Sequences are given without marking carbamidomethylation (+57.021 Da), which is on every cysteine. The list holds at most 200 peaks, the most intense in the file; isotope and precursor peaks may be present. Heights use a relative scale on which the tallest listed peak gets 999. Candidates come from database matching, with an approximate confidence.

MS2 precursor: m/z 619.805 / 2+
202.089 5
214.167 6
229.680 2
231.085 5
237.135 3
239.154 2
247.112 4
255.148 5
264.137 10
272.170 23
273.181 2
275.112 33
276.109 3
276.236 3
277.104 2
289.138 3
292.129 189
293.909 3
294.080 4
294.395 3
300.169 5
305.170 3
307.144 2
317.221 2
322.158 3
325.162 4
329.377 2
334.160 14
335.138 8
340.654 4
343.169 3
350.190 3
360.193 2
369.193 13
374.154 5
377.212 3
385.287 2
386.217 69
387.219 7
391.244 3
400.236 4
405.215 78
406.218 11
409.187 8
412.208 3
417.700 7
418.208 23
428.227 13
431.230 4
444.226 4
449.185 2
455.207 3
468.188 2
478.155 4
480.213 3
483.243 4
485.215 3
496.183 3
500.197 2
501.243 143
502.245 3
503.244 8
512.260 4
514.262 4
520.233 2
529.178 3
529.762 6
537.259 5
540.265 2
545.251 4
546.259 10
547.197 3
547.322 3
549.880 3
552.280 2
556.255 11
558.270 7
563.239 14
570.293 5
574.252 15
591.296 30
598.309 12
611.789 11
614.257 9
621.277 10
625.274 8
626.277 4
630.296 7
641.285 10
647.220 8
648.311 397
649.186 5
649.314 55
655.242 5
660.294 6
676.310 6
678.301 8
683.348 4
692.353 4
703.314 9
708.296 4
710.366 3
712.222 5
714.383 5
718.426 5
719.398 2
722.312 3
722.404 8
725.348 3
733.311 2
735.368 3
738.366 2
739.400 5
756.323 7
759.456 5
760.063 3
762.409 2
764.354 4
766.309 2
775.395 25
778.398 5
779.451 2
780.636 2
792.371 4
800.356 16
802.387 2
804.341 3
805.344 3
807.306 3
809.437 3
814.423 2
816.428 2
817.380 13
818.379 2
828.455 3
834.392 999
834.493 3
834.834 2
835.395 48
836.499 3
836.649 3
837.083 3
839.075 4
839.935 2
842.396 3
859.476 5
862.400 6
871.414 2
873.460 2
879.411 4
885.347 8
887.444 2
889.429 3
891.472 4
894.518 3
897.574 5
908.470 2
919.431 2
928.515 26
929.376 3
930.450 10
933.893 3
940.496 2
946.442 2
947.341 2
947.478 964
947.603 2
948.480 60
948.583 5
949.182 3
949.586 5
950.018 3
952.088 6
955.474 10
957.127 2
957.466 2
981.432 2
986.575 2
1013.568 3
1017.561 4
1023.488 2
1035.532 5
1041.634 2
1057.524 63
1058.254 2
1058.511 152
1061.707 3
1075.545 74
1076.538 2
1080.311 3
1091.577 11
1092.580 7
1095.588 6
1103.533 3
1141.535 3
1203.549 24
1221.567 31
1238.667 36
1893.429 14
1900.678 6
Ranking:
* YQIWFDNPR (99%)
Mods: none | Elemental formula: C59H79N15O15 | Explained intensity: 79% | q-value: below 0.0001 | Precursor neutral mass: 1237.595 Da
Fragment assignments: 255.148 y2-NH3+ | 264.137 a2+ | 272.170 y2+ | 292.129 b2+ | 300.169 int. IW | 369.193 y3-NH3+ | 386.217 y3+ | 387.219 y3+ isotope | 405.215 b3+ | 406.218 b3+ isotope | 409.187 y6-NH3++ | 417.700 y6++ | 449.185 int. WFD | 501.243 y4+ | 502.245 y4+ isotope | 529.762 y8-NH3++ | 591.296 b4+ | 630.296 y5-H2O+ | 648.311 y5+ | 649.314 y5+ isotope | 710.366 a5+ | 738.366 b5+ | 834.392 y6+ | 835.395 y6+ isotope | 930.450 y7-NH3+ | 947.478 y7+ | 948.480 y7+ isotope | 1057.524 y8-H2O+ | 1058.511 y8-NH3+ | 1075.545 y8+

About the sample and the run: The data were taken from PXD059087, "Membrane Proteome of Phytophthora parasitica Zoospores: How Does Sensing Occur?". Derived from Phytophthora nicotianae. The sample: material: zoospore flagella membrane fraction; time: zoospore stage; medium: V8 liquid medium, then 2% water agar for 7 days, zoospores released in water; extract: membrane-enriched (Mem-PER), SDS-PAGE gel band in-gel tryptic digest. The digesting enzyme was trypsin. The mass spectrometer was timsTOF Pro.